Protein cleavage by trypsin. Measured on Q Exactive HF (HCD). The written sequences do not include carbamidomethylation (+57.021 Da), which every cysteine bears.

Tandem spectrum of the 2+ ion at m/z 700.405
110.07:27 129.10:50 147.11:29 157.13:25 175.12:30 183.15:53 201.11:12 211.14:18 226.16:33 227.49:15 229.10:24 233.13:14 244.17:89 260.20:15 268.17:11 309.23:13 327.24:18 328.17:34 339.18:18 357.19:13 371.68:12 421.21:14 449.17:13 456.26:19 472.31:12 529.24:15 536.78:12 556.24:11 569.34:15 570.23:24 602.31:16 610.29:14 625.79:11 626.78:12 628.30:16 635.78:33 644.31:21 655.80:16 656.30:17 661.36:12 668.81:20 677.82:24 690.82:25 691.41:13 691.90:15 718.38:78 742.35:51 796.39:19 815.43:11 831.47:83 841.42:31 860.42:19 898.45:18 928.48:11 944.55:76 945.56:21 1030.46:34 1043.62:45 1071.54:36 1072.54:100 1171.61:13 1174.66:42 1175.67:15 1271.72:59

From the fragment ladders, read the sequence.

In neutral form, the 2+ precursor at m/z 700.405 has a mass of 1398.795 Da.

Start at 19.018 (water plus a proton) and follow the y series from the C-terminus:
y1 175.12: +156.10 = R
y? 661.36: +486.24 = residues left unassigned
y? 718.38: +57.02 = G
y? 831.47: +113.09 = L/I
y? 944.55: +113.08 = L/I
y? 1043.62: +99.07 = V
y? 1174.66: +131.04 = M
y? 1271.72: +97.06 = P
Mass difference, last y ion to MH+: 128.08 = K

b series, reading in from the N-terminus, initial value a proton (1.007):
b2 226.16: +225.15 = a gap, perhaps K + P
b3 357.19: +131.03 = M
b4 456.26: +99.07 = V
b5 569.34: +113.08 = L/I

From these steps alone: KPMVLLG[486.24]R. Any L could be I.

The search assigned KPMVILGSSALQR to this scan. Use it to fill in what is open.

Gap 486.24 -> SSALQ (486.244)
Its calculated mass is 1398.802 Da, and the precursor gives 1398.795.

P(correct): 0.99
Annotated peaks: y1 at 175.12 | y6 at 661.36 | y7 at 718.38 | y8 at 831.47 | y9 at 944.55 | y10 at 1043.62 | y11 at 1174.66 | y12 at 1271.72 | b2 at 226.16 | b3 at 357.19 | b4 at 456.26 | b5 at 569.34 | b3-H2O at 339.18 | p-H2O 2+ at 691.41 | p-NH3 2+ at 691.90 | internal-PMV at 328.17